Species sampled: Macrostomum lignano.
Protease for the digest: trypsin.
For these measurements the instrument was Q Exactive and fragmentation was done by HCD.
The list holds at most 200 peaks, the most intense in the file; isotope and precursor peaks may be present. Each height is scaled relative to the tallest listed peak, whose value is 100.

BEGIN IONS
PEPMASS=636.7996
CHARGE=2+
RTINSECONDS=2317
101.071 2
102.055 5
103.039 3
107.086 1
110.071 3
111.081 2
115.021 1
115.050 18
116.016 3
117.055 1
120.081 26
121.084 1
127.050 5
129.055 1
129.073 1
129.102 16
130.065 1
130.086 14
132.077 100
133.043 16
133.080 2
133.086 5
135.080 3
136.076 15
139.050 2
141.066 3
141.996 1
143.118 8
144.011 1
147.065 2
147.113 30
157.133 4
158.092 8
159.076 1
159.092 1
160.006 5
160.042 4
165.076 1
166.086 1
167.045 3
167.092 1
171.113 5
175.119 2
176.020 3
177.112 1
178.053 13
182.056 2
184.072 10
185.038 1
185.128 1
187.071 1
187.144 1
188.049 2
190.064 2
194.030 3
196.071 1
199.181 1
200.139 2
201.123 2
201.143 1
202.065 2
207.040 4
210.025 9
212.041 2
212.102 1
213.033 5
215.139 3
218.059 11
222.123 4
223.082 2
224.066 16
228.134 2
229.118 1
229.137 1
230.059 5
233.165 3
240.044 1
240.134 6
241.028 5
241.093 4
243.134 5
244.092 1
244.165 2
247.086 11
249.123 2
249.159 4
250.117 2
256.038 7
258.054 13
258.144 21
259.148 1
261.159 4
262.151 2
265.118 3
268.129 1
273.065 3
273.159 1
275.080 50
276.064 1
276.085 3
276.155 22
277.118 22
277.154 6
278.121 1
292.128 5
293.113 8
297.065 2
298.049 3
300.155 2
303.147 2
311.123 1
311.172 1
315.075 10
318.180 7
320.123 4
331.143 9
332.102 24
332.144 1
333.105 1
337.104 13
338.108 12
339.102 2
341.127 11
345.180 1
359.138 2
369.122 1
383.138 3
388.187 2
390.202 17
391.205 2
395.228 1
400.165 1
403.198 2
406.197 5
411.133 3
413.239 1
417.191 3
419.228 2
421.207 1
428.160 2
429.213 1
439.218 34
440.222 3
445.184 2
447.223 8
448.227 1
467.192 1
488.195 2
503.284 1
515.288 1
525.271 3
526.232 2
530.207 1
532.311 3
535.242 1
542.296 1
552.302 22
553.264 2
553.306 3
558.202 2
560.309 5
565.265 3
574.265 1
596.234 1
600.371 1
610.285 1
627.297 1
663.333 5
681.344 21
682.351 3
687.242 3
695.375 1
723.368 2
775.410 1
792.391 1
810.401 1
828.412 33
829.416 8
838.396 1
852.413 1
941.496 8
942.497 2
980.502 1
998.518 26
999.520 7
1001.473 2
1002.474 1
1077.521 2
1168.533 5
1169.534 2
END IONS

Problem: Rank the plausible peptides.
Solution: NC[Carbamidomethyl]GLFELYEK
Confidence in the match: very strong, 99%

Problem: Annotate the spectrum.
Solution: 102.06 (immonium E); 120.08 (immonium F); 121.08 (immonium F M+1); 129.10 (y1-H2O); 130.09 (y1-NH3); 133.04 (immonium C(cam)); 136.08 (immonium Y); 143.12 (internal GL-CO); 147.11 (y1); 171.11 (internal GL); 190.06 (internal C[Carbamidomethyl]G-CO); 215.14 (internal EL-CO); 218.06 (internal C[Carbamidomethyl]G); 233.17 (internal LF-CO); 243.13 (internal EL); 247.09 (a2); 249.12 (internal FE-CO); 249.16 (internal LY-CO); 258.05 (b2-NH3); 258.14 (y2-H2O); 259.15 (y2-H2O M+1); 261.16 (internal LF); 265.12 (internal YE-CO); 275.08 (b2); 276.09 (b2 M+1); 276.16 (y2); 277.12 (internal FE); 277.15 (internal LY); 278.12 (internal FE M+1); 293.11 (internal YE); 315.08 (b3-NH3); 318.18 (internal GLF); 331.14 (internal C[Carbamidomethyl]GL); 332.10 (b3); 332.14 (internal C[Carbamidomethyl]GL M+1); 333.11 (b3 M+1); 390.20 (internal LFE); 391.21 (internal LFE M+1); 406.20 (y6-NH3²⁺); 417.19 (a4); 421.21 (y3-H2O); 428.16 (b4-NH3); 439.22 (y3); 440.22 (y3 M+1); 445.18 (b4); 447.22 (internal GLFE); 448.23 (internal GLFE M+1); 503.28 (internal LFEL); 535.24 (internal ELYE); 552.30 (y4); 553.26 (internal FELY); 553.31 (y4 M+1); 663.33 (y5-H2O); 681.34 (y5); 682.35 (y5 M+1); 810.40 (y6-H2O); 828.41 (y6); 829.42 (y6 M+1); 941.50 (y7); 942.50 (y7 M+1); 980.50 (y8-H2O); 998.52 (y8); 999.52 (y8 M+1)

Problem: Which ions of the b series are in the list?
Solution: b2, b3 and b4.

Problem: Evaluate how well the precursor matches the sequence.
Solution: -0.8 ppm, based on a calculated m/z of 636.8001.

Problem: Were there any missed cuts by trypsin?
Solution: None.

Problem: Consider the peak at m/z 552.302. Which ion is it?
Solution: m/z 552.302 = y4; the last 4 residues (LYEK), charge 1+.